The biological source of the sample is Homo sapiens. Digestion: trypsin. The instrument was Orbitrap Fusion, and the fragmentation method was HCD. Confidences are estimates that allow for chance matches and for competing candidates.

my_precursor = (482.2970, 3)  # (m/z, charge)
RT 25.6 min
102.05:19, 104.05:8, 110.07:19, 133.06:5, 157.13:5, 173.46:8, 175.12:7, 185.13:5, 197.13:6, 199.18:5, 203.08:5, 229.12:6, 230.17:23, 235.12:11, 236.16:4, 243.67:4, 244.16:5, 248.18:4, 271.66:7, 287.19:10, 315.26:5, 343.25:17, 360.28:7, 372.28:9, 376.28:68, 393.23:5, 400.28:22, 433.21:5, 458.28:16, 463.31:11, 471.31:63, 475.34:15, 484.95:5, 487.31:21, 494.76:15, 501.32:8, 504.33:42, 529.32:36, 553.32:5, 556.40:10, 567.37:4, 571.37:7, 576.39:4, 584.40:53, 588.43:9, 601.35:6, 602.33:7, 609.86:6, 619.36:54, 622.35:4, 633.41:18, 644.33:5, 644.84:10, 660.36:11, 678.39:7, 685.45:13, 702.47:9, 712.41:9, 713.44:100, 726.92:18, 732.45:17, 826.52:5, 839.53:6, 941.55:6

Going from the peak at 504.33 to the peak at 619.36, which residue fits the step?
It works out to 115.03, which fits aspartate (D) (residue mass 115.03).

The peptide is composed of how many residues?
Residue count: 8.

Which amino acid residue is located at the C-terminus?
Lysine [K].

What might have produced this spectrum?
[+229.1629]-LQLEIDQK[+229.1629] 99%

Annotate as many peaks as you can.
immonium E 102.05, int(ID) 229.12, whole tag 230.17, y2-17^2 244.16, a1 315.26, b1 343.25, y1 376.28, b2 471.31, y2-17 487.31, y2 504.33, a3 556.40, b3-17 567.37, b3 584.40, y3-18 601.35, y3-17 602.33, y3 619.36, a4 685.45, b4 713.44, y4 732.45, b5 826.52, b6 941.55
Further peaks fit a co-eluting peptide: [+229.1629]-GLEMALLPHLHEHNLVK[+229.1629], 5+, precursor 482.68. Ions: b2 400.28, y2 475.34, b3 529.32, y3 588.43, b4 660.36, y4 702.47, y5 839.53